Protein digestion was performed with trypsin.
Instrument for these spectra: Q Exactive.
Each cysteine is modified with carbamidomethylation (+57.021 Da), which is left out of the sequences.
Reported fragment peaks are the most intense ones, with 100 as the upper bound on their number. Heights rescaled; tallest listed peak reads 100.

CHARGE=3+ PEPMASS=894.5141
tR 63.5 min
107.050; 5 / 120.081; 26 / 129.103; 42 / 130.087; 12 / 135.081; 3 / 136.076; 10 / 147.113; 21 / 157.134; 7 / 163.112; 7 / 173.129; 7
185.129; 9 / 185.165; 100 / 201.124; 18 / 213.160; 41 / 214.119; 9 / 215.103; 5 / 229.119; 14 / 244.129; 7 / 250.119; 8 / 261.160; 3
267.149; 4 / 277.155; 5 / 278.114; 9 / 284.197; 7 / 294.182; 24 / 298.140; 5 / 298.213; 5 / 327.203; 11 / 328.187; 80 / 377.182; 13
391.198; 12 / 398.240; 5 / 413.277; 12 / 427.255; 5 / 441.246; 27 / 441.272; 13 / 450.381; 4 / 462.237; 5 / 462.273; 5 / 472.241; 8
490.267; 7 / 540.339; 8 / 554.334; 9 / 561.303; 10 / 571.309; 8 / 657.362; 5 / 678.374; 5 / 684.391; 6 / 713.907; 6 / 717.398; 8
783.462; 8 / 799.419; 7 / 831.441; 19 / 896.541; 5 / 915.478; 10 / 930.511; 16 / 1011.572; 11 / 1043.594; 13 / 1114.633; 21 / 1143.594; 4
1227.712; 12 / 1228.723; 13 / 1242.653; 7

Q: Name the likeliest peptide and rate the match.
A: IVDLVKDLDKDTVLALVNYIFFK
ID confidence: 0.99

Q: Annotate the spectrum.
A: a2 at 185.17, b3 at 328.19, y1-H2O at 129.10, b2 at 213.16, y3 at 441.25, F immonium at 120.08, y2 at 294.18, y1 at 147.11, y9 at 1114.63, y6 at 831.44, internal TV at 201.12, y7 at 930.51, internal DL at 229.12, b4 at 441.27, internal VNY at 377.18, y8 at 1043.59, y10 13C at 1228.72, a4 at 413.28, internal NYI at 391.20, y1-NH3 at 130.09, y10 at 1227.71, internal LVN at 327.20, b9 at 1011.57, Y immonium at 136.08, internal LA at 185.13, internal VN at 214.12, y4 at 554.33, internal NY at 278.11, internal KDLD at 472.24, b5 at 540.34, internal NY-CO at 250.12, b7 at 783.46, y5 at 717.40, internal KD at 244.13, internal VLA at 284.20, internal LVNY at 490.27, internal LA-CO at 157.13, internal TV-CO at 173.13, b12²⁺ at 678.37, internal LAL at 298.21, internal VDLV at 427.26, internal VD at 215.10, b8 at 896.54, y2-NH3 at 277.16, internal ALVN at 398.24, internal IF at 261.16

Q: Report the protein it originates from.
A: Alpha-1-antiproteinase 2 (P38029), residues 196 to 218; the same sequence is also encoded elsewhere (other genes: 11).

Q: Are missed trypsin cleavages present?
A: missed=2; after K6 and K10.